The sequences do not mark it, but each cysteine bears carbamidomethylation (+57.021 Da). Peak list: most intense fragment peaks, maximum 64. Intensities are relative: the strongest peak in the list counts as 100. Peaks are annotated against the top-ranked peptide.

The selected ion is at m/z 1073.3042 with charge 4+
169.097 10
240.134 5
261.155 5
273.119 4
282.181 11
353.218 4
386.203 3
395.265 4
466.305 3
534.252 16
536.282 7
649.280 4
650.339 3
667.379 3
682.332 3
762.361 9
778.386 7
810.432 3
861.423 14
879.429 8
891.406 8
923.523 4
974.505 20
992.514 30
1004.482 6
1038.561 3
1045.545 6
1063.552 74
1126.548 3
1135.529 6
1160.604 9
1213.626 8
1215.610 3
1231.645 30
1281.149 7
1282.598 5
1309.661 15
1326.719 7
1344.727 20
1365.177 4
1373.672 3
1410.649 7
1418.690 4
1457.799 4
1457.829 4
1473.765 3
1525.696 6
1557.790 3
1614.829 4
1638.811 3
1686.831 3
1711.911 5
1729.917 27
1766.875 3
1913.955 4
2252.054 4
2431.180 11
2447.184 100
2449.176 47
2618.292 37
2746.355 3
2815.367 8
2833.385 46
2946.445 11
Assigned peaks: 261.16 y2, 534.25 y5, 649.28 y6, 762.36 y7, 891.41 y8, 1004.48 y9, 1135.53 y10, 1282.60 y11, 1410.65 y12, 1525.70 y13, 1766.88 y15, 2252.05 y19, 1126.55 y19++, 1281.15 y22++, 2618.29 y23, 1309.66 y23++, 2746.36 y24, 1373.67 y24++, 2833.39 y25, 2946.45 y26, 536.28 b5, 778.39 b7, 879.43 b8, 992.51 b9, 1063.55 b10, 1160.60 b11, 1231.65 b12, 1344.73 b13, 1457.80 b14, 1729.92 b17, 1326.72 b25++, 2431.18 y21-NH3, 1215.61 y21-H2O++, 1365.18 y24-NH3++, 2815.37 y25-H2O, 861.42 b8-H2O, 974.51 b9-H2O, 1045.55 b10-H2O, 1213.63 b12-H2O, 1711.91 b17-H2O, 169.10 int AP, 240.13 int APA, 273.12 int SQG, 282.18 int IAP, 353.22 int IAPA, 386.20 int QEK, 395.27 int PALI
Assignment: AVEHVNQTIAPALISQGIPVVEQEKIDQFMLELDGTDNK [almost certain]
Modified residues: none; Molecular formula: C188H305N49O63S; Theoretical neutral mass: 4289.1890 Da; Mass error: -0.3 ppm; Intensity explained: 74%; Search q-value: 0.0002; Residues whose order the peaks leave open: A1-V5, N6-Q7, I18-V20, V21-E24, G35-D37, N38-K39

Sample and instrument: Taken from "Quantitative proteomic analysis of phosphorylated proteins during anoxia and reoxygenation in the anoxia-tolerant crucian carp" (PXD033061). The specimen is from Carassius carassius. Sample conditions: material: brain; extract: phosphopeptides (TiO2 enrichment). The digestion used trypsin. The instrument in this experiment was Q Exactive.